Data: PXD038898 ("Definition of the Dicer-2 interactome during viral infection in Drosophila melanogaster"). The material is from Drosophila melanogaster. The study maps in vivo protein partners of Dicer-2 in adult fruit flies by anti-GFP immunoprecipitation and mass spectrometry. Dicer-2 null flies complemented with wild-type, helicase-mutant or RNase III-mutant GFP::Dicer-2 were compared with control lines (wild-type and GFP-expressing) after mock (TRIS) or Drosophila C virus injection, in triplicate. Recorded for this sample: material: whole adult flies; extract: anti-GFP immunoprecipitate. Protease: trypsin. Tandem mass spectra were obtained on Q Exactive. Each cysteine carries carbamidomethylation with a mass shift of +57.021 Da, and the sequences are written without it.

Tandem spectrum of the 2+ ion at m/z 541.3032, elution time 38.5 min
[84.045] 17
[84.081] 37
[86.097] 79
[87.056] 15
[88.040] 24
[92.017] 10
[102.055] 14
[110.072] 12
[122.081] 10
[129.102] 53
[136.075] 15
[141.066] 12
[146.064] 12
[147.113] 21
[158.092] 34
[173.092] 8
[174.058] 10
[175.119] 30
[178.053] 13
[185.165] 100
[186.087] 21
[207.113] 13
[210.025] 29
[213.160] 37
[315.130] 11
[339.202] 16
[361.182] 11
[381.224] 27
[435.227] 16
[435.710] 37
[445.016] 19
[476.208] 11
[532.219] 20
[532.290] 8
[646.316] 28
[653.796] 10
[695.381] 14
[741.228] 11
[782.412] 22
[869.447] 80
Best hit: VLSSGGLSPHK (0.99)
Mods: none; Elemental formula: C47H80N14O15; Calculated mass: 1080.5928 Da; Mass error: -0.8 ppm; Intensity explained: 51%; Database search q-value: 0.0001; From protein: Protein suppressor of forked (su(f), P25991); Protein positions: 503-513; Neutral mass: 1080.592 Da
Marked peaks:
m/z 147.113: y1
m/z 381.224: y3
m/z 695.381: y7
m/z 782.412: y8
m/z 869.447: y9
m/z 435.227: y9(2+)
m/z 213.160: b2
m/z 129.102: y1-18
m/z 185.165: a2
m/z 84.081: immonium K-17
m/z 86.097: immonium L/I
m/z 110.072: immonium H
Probable co-eluting peptide: NAEANADCKGLDADR/3 at m/z 540.57, with y1 175.119, b2 186.087, b3 315.130, y3 361.182, y4 476.208, y6 646.316